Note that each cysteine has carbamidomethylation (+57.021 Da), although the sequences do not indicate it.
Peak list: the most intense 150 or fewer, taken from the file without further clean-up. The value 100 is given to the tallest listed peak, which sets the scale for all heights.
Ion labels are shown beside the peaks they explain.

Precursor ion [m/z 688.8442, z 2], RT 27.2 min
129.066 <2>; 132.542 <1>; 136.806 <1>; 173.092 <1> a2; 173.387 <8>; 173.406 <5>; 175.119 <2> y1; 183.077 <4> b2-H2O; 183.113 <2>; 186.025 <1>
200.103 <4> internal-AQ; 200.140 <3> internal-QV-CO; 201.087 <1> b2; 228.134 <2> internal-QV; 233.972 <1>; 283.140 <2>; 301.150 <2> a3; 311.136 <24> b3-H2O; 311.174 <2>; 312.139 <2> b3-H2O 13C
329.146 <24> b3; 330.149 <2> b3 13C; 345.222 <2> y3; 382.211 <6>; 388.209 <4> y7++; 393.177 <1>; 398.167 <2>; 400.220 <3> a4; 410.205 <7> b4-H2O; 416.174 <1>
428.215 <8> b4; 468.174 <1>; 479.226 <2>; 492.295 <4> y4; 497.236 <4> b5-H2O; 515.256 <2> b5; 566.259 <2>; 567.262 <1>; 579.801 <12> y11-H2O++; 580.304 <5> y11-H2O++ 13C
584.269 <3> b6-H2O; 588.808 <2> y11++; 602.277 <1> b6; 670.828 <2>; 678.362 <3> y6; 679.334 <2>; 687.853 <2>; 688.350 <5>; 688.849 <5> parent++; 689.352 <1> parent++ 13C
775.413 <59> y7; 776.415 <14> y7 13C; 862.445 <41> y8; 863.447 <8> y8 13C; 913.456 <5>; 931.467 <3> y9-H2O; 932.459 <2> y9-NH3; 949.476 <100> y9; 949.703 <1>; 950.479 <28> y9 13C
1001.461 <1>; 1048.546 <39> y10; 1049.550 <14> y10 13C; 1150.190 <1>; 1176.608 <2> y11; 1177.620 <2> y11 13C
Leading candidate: EAQVSSPGEFAVR, very high, 99%
Formula: C59H93N17O21
Monoisotopic mass: 1375.6732 Da
Mass error: +0.5 ppm
Explained intensity: 88%
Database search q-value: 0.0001
From protein: Transcription-repair-coupling factor (mfd, A0A0D8FXS6)
Protein's organism: Ferrimicrobium acidiphilum
Residues whose order the peaks leave open: E1-A2, G8-E9, A11-V12

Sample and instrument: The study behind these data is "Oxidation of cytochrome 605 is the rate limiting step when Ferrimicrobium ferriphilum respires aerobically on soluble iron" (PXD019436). The sample originates from Ferrimicrobium acidiphilum DSM 19497. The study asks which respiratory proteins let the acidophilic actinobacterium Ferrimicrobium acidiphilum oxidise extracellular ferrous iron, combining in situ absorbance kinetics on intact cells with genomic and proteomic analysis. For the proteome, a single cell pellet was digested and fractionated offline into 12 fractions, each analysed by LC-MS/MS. Conditions of this sample: run type: fraction series; strain: DSM 19497; material: cells; fraction: basic reverse phase fraction 05. Peptides were generated by digestion with trypsin. MS/MS on Orbitrap Fusion, fragmentation by HCD.